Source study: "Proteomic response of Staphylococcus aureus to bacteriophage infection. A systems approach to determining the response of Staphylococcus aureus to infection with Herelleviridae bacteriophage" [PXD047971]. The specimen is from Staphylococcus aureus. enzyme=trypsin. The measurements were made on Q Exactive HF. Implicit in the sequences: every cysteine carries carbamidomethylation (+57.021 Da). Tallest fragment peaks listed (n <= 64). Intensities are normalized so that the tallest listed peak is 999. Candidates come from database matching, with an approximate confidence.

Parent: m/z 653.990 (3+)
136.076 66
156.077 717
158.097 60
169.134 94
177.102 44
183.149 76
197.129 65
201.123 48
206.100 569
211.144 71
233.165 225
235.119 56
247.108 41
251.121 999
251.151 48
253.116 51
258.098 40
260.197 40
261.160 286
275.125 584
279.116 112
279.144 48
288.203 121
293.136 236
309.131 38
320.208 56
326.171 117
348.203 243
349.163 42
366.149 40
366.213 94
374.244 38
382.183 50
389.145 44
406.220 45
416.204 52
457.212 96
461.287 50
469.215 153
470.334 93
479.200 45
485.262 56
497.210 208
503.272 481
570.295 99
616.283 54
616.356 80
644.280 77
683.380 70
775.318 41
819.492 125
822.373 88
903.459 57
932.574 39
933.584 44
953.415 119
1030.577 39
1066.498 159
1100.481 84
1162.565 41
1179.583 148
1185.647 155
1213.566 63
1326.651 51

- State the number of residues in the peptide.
  17 amino acid residues.

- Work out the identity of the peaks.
  y1+ +H at 156.077, y2+ +H at 293.136, y3+ +L at 406.220, y4+ +P at 503.272, y5+ +L at 616.356, y10+ at 1185.647, b2+ +MF at 279.116, b3+ +S at 366.149, b7+ at 775.318, b10+ +PVE at 1100.481, y2-H2O+ at 275.125, y4-H2O+ at 485.262, a2+ at 251.121, int(GNH) at 309.131, int(PVE) at 326.171, int(PLH) at 348.203, int(NHP) at 349.163, int(PVEM) at 457.212, int(LPLH) at 461.287, int(PVEML) at 570.295, int(PVEMLL) at 683.380

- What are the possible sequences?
  MFSTGNHPVEMLLPLHH
Probability correct: 0.99

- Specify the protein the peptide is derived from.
  Protein/nucleic acid deglycase HchA (hchA, P64312), residues 72 to 88.

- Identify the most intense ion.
  Peak m/z 251.121 -> a2+: the first 2 residues (MF), charge 1+, minus CO.